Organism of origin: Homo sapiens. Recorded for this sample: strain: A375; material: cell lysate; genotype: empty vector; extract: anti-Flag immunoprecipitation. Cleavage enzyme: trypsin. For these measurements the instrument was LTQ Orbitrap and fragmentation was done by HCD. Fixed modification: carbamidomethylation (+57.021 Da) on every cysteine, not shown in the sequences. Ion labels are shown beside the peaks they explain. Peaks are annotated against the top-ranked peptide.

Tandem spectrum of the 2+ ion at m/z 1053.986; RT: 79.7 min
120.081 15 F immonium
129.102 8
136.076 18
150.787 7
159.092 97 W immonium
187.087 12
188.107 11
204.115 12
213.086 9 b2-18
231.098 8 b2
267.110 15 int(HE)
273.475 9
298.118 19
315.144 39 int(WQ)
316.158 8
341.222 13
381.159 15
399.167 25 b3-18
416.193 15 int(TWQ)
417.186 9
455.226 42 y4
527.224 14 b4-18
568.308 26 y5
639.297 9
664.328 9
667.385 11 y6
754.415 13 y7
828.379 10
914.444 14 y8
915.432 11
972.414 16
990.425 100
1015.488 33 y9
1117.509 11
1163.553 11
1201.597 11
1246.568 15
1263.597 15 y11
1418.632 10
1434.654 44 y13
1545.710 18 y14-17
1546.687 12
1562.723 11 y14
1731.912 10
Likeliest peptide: ETWQQGNTFTCSVLHEGL 99%
Elemental formula: C91H135N25O31S
Cleavages seen: 10 of 17
Observed mass: 2105.957 Da
Termini: one end was not made by the enzyme